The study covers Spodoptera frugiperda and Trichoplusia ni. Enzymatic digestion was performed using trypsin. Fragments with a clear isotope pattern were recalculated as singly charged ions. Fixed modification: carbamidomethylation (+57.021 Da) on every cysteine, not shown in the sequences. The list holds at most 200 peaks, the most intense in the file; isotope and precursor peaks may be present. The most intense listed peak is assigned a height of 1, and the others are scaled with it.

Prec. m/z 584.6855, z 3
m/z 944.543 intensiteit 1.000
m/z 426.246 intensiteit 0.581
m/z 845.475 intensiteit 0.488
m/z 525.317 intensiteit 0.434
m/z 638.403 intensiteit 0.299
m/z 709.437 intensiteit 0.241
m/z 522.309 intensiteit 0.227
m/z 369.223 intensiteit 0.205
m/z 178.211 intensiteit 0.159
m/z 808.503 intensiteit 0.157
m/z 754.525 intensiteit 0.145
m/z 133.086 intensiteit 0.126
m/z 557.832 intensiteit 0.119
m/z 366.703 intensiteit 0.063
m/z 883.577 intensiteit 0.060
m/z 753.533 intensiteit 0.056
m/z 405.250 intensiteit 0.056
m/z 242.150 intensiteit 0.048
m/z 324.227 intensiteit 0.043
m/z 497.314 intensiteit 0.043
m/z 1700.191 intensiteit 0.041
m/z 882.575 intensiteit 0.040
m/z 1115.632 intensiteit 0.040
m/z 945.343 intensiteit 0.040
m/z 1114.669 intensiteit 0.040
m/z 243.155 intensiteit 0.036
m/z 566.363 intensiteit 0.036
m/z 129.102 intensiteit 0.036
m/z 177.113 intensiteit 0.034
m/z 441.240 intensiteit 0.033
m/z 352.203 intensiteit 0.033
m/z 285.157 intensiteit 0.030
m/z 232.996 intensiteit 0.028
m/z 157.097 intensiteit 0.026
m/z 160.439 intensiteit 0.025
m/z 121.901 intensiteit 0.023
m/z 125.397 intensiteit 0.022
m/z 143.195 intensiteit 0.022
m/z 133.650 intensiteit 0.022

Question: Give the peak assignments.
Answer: VG-CO internal 129.102; VG internal 157.097; y3-NH3 352.203; y3 369.223; PPPI internal 405.250; y4 426.246; b4 441.240; y5 525.317; y6 638.403; y7 709.437; y8 808.503; b8 845.475; b9 944.543; b11 1114.669

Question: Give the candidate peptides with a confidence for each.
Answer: TPLEPPPIVVAIVGPPR (confidence 0.99)

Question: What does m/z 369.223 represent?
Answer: m/z 369.223 is due to y3, that is, the last 3 residues (PPR), charge 1+.